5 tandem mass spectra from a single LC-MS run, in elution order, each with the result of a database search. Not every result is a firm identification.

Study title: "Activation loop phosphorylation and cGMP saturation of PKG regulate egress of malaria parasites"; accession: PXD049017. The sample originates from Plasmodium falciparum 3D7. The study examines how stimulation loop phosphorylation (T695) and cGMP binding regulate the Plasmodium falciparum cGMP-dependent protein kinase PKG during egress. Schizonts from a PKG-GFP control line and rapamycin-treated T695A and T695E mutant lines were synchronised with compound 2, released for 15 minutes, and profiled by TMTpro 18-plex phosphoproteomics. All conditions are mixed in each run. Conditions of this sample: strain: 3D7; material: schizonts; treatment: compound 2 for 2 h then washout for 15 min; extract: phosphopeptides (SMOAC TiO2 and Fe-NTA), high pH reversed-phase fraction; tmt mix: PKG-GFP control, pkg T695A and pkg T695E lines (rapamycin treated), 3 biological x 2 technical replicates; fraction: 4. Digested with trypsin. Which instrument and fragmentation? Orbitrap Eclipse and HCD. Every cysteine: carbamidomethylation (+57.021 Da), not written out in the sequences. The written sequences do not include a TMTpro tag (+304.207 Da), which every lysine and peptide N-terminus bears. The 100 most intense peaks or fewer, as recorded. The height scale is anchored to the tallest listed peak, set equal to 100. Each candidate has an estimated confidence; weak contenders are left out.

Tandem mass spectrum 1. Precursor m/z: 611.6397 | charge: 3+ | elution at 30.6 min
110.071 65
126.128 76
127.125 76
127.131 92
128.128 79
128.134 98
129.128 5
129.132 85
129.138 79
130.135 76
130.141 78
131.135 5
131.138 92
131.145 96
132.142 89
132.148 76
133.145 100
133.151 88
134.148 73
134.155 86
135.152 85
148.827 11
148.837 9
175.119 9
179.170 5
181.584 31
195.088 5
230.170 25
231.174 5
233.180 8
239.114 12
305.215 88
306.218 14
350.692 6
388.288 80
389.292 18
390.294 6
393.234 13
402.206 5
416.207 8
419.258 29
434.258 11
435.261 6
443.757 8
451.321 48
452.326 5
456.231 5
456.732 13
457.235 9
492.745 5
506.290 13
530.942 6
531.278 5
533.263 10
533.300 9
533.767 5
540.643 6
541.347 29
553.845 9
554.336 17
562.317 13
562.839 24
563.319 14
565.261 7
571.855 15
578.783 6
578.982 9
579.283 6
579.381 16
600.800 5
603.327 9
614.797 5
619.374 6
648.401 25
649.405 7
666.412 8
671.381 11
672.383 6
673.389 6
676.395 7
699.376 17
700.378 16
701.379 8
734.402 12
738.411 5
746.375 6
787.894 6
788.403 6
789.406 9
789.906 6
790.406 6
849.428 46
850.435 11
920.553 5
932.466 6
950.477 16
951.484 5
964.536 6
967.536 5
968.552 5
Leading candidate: NSIDDTHS[Phospho]QK
Confidence: 0.99
Other contenders: none in contention
Intensity explained: 77%; Backbone bonds with an ion: 9 of 9; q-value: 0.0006; Taxon: Plasmodium falciparum
Annotated peaks:
- tag reporter, 133.145
- tag reporter, 128.134
- tag reporter, 131.145
- tag reporter, 127.131
- tag reporter, 131.138
- tag reporter, 132.142
- intact tag, 305.215
- tag reporter, 133.151
- tag reporter, 134.155
- tag reporter, 135.152
- tag reporter, 129.132
- tag reporter, 128.128
- tag reporter, 129.138
- tag reporter, 130.141
- tag reporter, 126.128
- tag reporter, 127.125
- tag reporter, 132.148
- tag reporter, 130.135
- tag reporter, 134.148
- immonium H, 110.071
- y1, 451.321
- b5, 849.428
- b1, 419.258
- y3-H3PO4, 648.401
- y2, 579.381
- b6, 950.477
- intact tag M+1, 306.218
- y4-H3PO4^2+, 393.234
- b2, 506.290
- b4, 734.402
- b5 M+1, 850.435
- parent-H3PO4^3+, 578.982
- y5-H3PO4^2+, 443.757
- y3-H3PO4 M+1, 649.405
- b6-H2O, 932.466
- b3, 619.374
- y3, 746.375
- b8-H3PO4^2+, 578.783
- b8-H3PO4^2+ M+1, 579.283
- b6 M+1, 951.484
- y1 M+1, 452.326
- y5^2+, 492.745
- tag reporter, 129.128
- tag reporter, 131.135

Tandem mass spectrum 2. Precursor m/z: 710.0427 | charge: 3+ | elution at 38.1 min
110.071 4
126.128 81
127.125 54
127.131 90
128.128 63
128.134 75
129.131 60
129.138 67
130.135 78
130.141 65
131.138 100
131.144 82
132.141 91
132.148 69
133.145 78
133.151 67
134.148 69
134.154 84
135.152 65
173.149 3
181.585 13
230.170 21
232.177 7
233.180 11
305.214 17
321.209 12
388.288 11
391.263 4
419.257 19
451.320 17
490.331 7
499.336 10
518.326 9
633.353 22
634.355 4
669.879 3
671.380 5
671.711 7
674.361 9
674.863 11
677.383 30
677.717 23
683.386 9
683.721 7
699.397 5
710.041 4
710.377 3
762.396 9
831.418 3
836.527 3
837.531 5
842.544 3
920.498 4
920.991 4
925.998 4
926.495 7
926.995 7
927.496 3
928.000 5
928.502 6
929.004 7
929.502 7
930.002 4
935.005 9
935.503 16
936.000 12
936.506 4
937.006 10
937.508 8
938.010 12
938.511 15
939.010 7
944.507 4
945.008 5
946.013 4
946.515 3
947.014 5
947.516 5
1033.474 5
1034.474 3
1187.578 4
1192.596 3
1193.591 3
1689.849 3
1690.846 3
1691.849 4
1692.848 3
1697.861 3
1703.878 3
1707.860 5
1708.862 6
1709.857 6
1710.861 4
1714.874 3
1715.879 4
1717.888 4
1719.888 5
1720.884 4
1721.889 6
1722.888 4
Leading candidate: NVDES[Phospho]SDNKK
Confidence: 0.65
Other contenders: NVDESS[Phospho]DNKK (0.35)
These differ only in where the modification sits.
Taxon: Plasmodium falciparum
Annotated peaks (top candidate):
- tag reporter, 131.138
- tag reporter, 132.141
- tag reporter, 127.131
- tag reporter, 134.154
- tag reporter, 131.144
- tag reporter, 126.128
- tag reporter, 130.135
- tag reporter, 133.145
- tag reporter, 128.134
- tag reporter, 132.148
- tag reporter, 134.148
- tag reporter, 129.138
- tag reporter, 133.151
- tag reporter, 130.141
- tag reporter, 135.152
- tag reporter, 128.128
- tag reporter, 129.131
- tag reporter, 127.125
- parent-H3PO4^3+, 677.383
- parent-H3PO4^3+ M+1, 677.717
- b3, 633.353
- b1, 419.257
- intact tag, 305.214
- y1, 451.320
- y6-H2O^2+, 674.863
- y3^2+, 499.336
- b4, 762.396
- b2, 518.326
- a2, 490.331
- b7-H3PO4, 1033.474
- y7-H3PO4^2+, 699.397
- b3 M+1, 634.355
- parent^3+, 710.041
- a1, 391.263
- b7-H3PO4 M+1, 1034.474
- parent^3+ M+1, 710.377
- b5-H3PO4, 831.418

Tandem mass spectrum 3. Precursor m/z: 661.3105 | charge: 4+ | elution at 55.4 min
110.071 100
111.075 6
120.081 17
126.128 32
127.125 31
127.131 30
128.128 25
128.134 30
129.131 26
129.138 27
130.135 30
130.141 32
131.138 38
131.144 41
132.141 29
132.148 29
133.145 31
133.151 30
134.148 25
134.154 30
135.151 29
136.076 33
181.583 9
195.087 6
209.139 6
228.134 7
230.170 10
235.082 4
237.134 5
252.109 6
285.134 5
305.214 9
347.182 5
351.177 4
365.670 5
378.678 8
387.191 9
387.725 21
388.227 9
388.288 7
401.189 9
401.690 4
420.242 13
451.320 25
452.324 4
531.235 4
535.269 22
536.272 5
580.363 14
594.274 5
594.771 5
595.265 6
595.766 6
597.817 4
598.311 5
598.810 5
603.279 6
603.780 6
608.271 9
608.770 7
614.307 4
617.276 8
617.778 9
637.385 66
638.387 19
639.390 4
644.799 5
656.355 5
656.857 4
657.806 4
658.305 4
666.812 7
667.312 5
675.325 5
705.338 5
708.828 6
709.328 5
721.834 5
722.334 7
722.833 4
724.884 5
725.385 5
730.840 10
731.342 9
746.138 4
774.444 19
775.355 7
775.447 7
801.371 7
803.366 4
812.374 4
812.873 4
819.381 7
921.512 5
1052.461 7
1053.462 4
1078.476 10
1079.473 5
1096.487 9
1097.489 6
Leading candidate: DDTS[Phospho]NYNHVQYFHGEK
Confidence: 0.95
Other contenders: none in contention
Intensity explained: 83%; Backbone bonds with an ion: 9 of 15; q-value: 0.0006; Taxon: Plasmodium falciparum
Annotated peaks:
- immonium H, 110.071
- y3, 637.385
- tag reporter, 131.144
- tag reporter, 131.138
- immonium Y, 136.076
- tag reporter, 130.141
- tag reporter, 126.128
- tag reporter, 133.145
- tag reporter, 127.125
- tag reporter, 127.131
- tag reporter, 133.151
- tag reporter, 134.154
- tag reporter, 128.134
- tag reporter, 130.135
- tag reporter, 132.141
- tag reporter, 135.151
- tag reporter, 132.148
- tag reporter, 129.138
- tag reporter, 129.131
- y1, 451.320
- tag reporter, 134.148
- tag reporter, 128.128
- b2, 535.269
- y4^2+, 387.725
- y3 M+1, 638.387
- y4, 774.444
- immonium F, 120.081
- y2, 580.363
- b1, 420.242
- b10-H3PO4^2+, 730.840
- b7-H3PO4, 1096.487
- b8-H3PO4^2+ M+1, 617.778
- intact tag, 305.214
- y4^2+ M+1, 388.227
- b10-H3PO4^2+ M+1, 731.342
- b8-H3PO4^2+, 617.276
- b5-H3PO4, 819.381
- y4 M+1, 775.447
- b9-H3PO4^2+, 666.812
- internal VQ, 228.134
- internal HV-CO, 209.139
- internal NH, 252.109
- internal HG, 195.087
- immonium H M+1, 111.075
- b7-H3PO4 M+1, 1097.489
- y5, 921.512
- b2 M+1, 536.272
- y7-NH3^2+, 598.311
- y9^2+ M+1, 725.385
- internal FH, 285.134
- y7-NH3^2+ M+1, 598.810
- y8^2+, 656.355
- y9^2+, 724.884
- b9-H3PO4^2+ M+1, 667.312
- b4-H3PO4, 705.338
- internal HV, 237.134
- y8^2+ M+1, 656.857
- b11-H3PO4^2+, 812.374
- y1 M+1, 452.324
- b11-H3PO4^2+ M+1, 812.873
- internal NHV, 351.177
- y7-H2O^2+, 597.817
- y3 M+2, 639.390

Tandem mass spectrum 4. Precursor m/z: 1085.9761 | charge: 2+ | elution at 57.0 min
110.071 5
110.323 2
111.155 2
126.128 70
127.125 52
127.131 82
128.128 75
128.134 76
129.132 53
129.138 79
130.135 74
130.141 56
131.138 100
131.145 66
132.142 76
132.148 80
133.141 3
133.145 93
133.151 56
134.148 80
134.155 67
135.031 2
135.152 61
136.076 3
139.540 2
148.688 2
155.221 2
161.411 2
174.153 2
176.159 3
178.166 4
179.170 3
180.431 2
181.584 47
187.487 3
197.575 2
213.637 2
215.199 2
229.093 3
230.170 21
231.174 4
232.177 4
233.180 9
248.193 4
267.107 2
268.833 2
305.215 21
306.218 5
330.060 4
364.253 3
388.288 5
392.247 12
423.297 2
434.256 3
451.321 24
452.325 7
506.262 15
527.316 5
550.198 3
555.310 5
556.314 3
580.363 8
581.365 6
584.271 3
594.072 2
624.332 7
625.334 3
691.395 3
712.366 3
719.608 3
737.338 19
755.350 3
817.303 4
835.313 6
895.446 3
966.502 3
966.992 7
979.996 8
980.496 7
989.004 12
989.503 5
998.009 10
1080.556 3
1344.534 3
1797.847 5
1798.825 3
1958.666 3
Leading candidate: SYS[Phospho]S[Phospho]TTNEEQEK
Confidence: 0.45
Other contenders: SYS[Phospho]ST[Phospho]TNEEQEK (0.20); SYS[Phospho]STT[Phospho]NEEQEK (0.20); SYSS[Phospho]T[Phospho]TNEEQEK (0.05)
These differ only in where the modification sits.
Taxon: Plasmodium falciparum
Annotated peaks (top candidate):
- tag reporter, 131.138
- tag reporter, 133.145
- tag reporter, 127.131
- tag reporter, 134.148
- tag reporter, 132.148
- tag reporter, 129.138
- tag reporter, 128.134
- tag reporter, 132.142
- tag reporter, 128.128
- tag reporter, 130.135
- tag reporter, 126.128
- tag reporter, 134.155
- tag reporter, 131.145
- tag reporter, 135.152
- tag reporter, 130.141
- tag reporter, 133.151
- tag reporter, 129.132
- tag reporter, 127.125
- y1, 451.321
- intact tag, 305.215
- b1, 392.247
- y2, 580.363
- y1 M+1, 452.325
- b3-H3PO4, 624.332
- y2 M+1, 581.365
- intact tag M+1, 306.218
- b2, 555.310
- a2, 527.316
- y6, 1080.556
- b3-H3PO4 M+1, 625.334
- immonium Y, 136.076
- b2 M+1, 556.314
- a1, 364.253
- y5, 966.502
- y3-NH3, 691.395
- tag reporter, 133.141

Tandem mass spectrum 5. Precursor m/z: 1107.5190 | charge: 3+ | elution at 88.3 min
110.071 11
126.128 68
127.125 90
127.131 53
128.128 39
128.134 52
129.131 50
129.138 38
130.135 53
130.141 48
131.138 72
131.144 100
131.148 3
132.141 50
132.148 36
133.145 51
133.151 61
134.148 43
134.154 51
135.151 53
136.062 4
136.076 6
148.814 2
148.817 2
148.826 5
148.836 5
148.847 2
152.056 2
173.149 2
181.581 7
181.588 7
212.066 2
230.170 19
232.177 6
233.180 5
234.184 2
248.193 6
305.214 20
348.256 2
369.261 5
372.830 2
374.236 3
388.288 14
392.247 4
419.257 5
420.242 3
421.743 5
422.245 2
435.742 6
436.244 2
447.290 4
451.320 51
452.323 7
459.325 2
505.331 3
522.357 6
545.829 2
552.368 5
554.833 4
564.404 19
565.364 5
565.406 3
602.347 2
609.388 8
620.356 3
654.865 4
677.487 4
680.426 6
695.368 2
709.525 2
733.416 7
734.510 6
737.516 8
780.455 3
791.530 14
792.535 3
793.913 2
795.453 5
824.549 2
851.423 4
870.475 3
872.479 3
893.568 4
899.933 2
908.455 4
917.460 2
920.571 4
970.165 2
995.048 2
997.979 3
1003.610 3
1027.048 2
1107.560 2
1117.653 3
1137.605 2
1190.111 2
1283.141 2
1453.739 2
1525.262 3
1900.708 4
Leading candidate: KSS[Phospho]TNM[Oxidation]S[Phospho]YDDNQNMEGGLLK
Confidence: 0.65
Other contenders: KSS[Phospho]TNM[Oxidation]SY[Phospho]DDNQNMEGGLLK (0.25)
These differ only in where the modification sits.
Taxon: Plasmodium falciparum
Annotated peaks (top candidate):
- tag reporter, 131.144
- tag reporter, 127.125
- tag reporter, 131.138
- tag reporter, 126.128
- tag reporter, 133.151
- tag reporter, 135.151
- tag reporter, 127.131
- tag reporter, 130.135
- tag reporter, 128.134
- tag reporter, 133.145
- y1, 451.320
- tag reporter, 134.154
- tag reporter, 129.131
- tag reporter, 132.141
- tag reporter, 130.141
- tag reporter, 134.148
- tag reporter, 128.128
- tag reporter, 129.138
- tag reporter, 132.148
- intact tag, 305.214
- y2, 564.404
- y5, 791.530
- b1, 737.516
- y1 M+1, 452.323
- y4, 734.510
- immonium Y, 136.076
- b1^2+, 369.261
- b5-H3PO4^2+, 554.833
- b3-H3PO4^2+, 447.290
- y3, 677.487
- y6, 920.571
- b3-H3PO4, 893.568
- y5 M+1, 792.535
- y2 M+1, 565.406
- tag reporter, 131.148
- a1, 709.525
- b2, 824.549